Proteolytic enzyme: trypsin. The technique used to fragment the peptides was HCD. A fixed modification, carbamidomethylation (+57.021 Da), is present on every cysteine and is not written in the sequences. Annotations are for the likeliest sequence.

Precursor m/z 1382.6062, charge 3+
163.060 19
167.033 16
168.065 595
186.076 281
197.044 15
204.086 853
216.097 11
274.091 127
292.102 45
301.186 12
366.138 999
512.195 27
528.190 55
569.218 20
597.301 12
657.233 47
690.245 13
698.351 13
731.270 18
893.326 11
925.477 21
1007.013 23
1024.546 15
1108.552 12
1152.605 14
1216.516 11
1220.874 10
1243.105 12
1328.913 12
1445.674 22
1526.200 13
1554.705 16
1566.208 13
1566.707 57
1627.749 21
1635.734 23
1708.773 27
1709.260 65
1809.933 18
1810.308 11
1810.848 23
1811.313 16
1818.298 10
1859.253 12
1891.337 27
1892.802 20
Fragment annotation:
168.065: HexNAc-2H2O
186.076: HexNAc-H2O
204.086: HexNAc
216.097: int NT
274.091: NeuAc-H2O
292.102: NeuAc
366.138: HexHexNAc
512.195: HexHexNAcFuc
528.190: Hex2HexNAc
597.301: y4
657.233: HexHexNAcNeuAc
698.351: y5
925.477: y7
1007.013: Y1^2+
1024.546: y8
1108.552: Y2^2+
1152.605: y9
1809.933: Y0
Candidates: {"LNDTTLQVLNTWYTK, glycosylated (about 2335 Da of glycan, composition uncertain), taking the precursor as the M+1 isotope peak": "90%"}